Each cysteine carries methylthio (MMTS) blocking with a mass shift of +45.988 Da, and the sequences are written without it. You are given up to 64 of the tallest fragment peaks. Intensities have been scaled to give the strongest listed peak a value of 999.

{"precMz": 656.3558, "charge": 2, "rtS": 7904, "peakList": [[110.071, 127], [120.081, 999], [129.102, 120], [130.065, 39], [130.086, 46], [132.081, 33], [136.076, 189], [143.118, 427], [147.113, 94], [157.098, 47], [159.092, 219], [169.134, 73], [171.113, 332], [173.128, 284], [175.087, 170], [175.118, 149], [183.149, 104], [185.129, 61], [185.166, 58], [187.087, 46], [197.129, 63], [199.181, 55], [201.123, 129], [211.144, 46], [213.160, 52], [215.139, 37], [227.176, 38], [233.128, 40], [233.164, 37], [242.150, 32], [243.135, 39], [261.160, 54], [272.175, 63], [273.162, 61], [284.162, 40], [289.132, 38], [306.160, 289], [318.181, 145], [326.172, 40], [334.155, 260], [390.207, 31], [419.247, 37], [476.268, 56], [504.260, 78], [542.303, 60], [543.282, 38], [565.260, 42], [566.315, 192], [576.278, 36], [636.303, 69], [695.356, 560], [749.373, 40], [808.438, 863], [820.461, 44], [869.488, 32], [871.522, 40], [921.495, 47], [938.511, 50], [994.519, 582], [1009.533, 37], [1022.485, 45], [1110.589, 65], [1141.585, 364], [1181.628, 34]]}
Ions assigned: 175.118 y1, 306.160 y2, 419.247 y3, 566.315 y4, 695.356 y5, 808.438 y6, 994.519 y7, 1141.585 y8, 171.113 b2, 318.181 b3, 504.260 b4, 289.132 y2-NH3, 143.118 a2, 476.268 a4, 215.139 IE-CO internal, 233.164 FI-CO internal, 243.135 IE internal, 261.160 FI internal, 334.155 FW internal, 576.278 FWIE internal, 120.081 F immonium, 159.092 W immonium
Candidate peptides:
1. AVFWIEFIMR [90%]
Elemental formula: C65H94N14O13S
Calculated monoisotopic mass: 1310.6846 Da
Bond coverage: 8 of 9

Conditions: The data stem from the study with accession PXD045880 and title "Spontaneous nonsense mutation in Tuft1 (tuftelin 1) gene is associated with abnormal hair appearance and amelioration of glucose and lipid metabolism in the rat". Material from Rattus norvegicus was analysed. The peptides result from digestion with trypsin. Instrument: Orbitrap Exploris 480; fragmentation: HCD.